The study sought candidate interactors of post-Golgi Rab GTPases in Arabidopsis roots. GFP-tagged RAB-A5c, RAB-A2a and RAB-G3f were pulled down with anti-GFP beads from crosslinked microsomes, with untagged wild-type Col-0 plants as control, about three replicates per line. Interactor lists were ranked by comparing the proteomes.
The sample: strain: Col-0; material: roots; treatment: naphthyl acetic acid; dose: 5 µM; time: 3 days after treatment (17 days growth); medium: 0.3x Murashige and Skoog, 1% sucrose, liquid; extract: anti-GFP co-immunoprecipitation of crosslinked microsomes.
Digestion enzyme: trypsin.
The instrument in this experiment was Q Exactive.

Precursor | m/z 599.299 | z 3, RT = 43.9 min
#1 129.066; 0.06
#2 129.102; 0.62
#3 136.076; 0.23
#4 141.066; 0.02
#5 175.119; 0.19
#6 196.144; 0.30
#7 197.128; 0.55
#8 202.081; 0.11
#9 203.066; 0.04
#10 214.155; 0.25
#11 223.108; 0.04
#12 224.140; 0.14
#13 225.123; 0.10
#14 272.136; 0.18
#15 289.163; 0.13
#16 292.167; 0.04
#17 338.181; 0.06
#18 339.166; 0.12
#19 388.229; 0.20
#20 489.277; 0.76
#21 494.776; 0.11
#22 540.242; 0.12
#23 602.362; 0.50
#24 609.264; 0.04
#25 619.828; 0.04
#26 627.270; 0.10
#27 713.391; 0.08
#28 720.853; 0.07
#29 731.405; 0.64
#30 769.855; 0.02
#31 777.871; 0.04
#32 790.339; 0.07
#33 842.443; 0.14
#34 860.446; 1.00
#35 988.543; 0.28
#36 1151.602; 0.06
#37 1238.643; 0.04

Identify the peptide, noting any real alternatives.
QLNSDSYKEELTVNR [99%]

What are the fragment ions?
imm Y (136.076) | y1 (175.119) | int. NS (202.081) | int. SD (203.066) | a2 (214.155) | b2-H2O (224.140) | b2-NH3 (225.123) | y2-NH3 (272.136) | y2 (289.163) | int. YK (292.167) | b3-H2O (338.181) | b3-NH3 (339.166) | y3 (388.229) | y4 (489.277) | y8++ (494.776) | b5-H2O (540.242) | y5 (602.362) | y10++ (619.828) | b6-H2O (627.270) | y6-H2O (713.391) | y12++ (720.853) | y6 (731.405) | y13++ (777.871) | b7-H2O (790.339) | y7-H2O (842.443) | y7 (860.446) | y8 (988.543) | y9 (1151.602) | y10 (1238.643)

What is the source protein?
Ras-related protein RABA5c (RABA5C, P28187), residues 181 to 195; number of other genes with the same peptide: 1.

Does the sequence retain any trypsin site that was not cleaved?
1 missed: after K8.

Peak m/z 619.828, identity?
m/z 619.828 is identified as y10++, representing the last 10 residues (SYKEELTVNR), charge 2+.

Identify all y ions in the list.
y1, y2, y3, y4, y5, y6, y7, y8, y9, y10, y12 and y13.